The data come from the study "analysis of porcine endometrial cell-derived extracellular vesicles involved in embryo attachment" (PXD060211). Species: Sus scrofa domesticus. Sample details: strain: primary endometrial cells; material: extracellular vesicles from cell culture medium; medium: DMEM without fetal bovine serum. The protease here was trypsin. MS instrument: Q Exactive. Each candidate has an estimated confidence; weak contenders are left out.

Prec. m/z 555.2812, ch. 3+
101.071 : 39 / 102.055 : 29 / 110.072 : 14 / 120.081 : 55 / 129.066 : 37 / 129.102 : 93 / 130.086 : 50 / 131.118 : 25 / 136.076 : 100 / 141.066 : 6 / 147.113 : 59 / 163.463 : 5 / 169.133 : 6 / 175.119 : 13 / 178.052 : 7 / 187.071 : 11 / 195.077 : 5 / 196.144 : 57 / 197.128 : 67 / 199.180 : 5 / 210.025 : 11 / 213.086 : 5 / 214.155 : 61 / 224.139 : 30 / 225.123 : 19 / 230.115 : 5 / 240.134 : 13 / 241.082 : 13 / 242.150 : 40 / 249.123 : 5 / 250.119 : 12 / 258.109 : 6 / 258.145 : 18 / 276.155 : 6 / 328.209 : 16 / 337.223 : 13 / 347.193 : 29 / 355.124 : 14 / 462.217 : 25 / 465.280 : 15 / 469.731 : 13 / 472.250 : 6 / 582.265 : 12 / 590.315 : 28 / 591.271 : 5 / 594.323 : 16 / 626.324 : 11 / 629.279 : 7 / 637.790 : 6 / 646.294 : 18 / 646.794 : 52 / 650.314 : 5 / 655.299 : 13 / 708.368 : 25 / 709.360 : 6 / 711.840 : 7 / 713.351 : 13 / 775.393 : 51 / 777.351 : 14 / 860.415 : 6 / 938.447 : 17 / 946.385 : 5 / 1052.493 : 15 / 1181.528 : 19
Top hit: QILQENYGQKDAEK (0.99)
Mods: none
Formula: C71H114N20O26
Mass error: +0.3 ppm
Share of listed intensity explained: 67%
Order not fixed by the main ion series: Q1-I2, G8-Q9
Fragment annotation:
m/z 147.113: y1
m/z 276.155: y2
m/z 347.193: y3
m/z 462.217: y4
m/z 590.315: y5
m/z 775.393: y7
m/z 938.447: y8
m/z 469.731: y8^2+
m/z 1052.493: y9
m/z 1181.528: y10
m/z 591.271: y10^2+
m/z 655.299: y11^2+
m/z 711.840: y12^2+
m/z 242.150: b2
m/z 129.102: y1-H2O
m/z 130.086: y1-NH3
m/z 258.145: y2-H2O
m/z 582.265: y10-H2O^2+
m/z 646.294: y11-H2O^2+
m/z 646.794: y11-NH3^2+
m/z 224.139: b2-H2O
m/z 225.123: b2-NH3
m/z 337.223: b3-H2O
m/z 465.280: b4-H2O
m/z 594.323: b5-H2O
m/z 708.368: b6-H2O
m/z 709.360: b6-NH3
m/z 650.314: b11-H2O^2+
m/z 101.071: a1
m/z 214.155: a2
m/z 187.071: internal DA
m/z 230.115: internal QE-CO
m/z 258.109: internal QE
m/z 102.055: Imm-E
m/z 136.076: Imm-Y